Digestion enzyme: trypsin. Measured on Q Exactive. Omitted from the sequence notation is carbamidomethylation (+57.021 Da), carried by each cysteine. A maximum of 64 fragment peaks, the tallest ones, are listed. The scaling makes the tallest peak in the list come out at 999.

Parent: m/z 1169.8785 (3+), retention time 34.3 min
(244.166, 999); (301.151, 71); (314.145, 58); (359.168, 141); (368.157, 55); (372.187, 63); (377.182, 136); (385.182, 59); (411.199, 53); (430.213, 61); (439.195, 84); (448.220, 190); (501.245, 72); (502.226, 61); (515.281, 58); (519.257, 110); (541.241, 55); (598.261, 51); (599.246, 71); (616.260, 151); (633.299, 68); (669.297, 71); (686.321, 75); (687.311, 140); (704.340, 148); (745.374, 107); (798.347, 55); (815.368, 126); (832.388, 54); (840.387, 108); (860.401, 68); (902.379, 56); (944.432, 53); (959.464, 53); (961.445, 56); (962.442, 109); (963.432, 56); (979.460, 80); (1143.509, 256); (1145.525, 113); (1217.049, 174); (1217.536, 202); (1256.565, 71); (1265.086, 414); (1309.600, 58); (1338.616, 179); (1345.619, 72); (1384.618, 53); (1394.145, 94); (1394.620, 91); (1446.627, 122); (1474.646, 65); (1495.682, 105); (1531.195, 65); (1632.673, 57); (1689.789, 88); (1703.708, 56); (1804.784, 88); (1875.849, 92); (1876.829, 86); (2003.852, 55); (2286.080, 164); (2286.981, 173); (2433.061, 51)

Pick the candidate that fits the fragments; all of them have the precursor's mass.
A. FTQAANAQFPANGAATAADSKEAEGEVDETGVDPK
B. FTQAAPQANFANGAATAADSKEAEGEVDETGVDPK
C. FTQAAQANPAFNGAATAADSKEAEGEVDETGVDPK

A, i.e. FTQAANAQFPANGAATAADSKEAEGEVDETGVDPK.

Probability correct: 99%
Ion assignments: {"y2": 244.166, "y26^2": 1265.086, "b4": 448.220, "y27^2": 1338.616, "b7": 704.340, "b3-18": 359.168, "b7-17": 687.311, "b3": 377.182, "b8-17": 815.368, "b29^2": 1446.627, "y11": 1145.525, "b5": 519.257, "b9-17": 962.442, "y7": 745.374, "y28-17^2": 1394.145, "y18": 1875.849, "y17": 1804.784, "y16": 1689.789, "b9": 979.460, "b7-18": 686.321, "b5-18": 501.245, "y13": 1345.619, "int(TQA)": 301.151, "y12-18": 1256.565, "b6": 633.299, "y8": 860.401, "y14": 1474.646, "int(TQAA)": 372.187, "b4-18": 430.213, "b5-17": 502.226, "int(QAAN)": 385.182, "int(NAQ)": 314.145, "y5": 515.281, "b9-18": 961.445, "b8": 832.388, "y9": 959.464, "int(PANGA)": 411.199}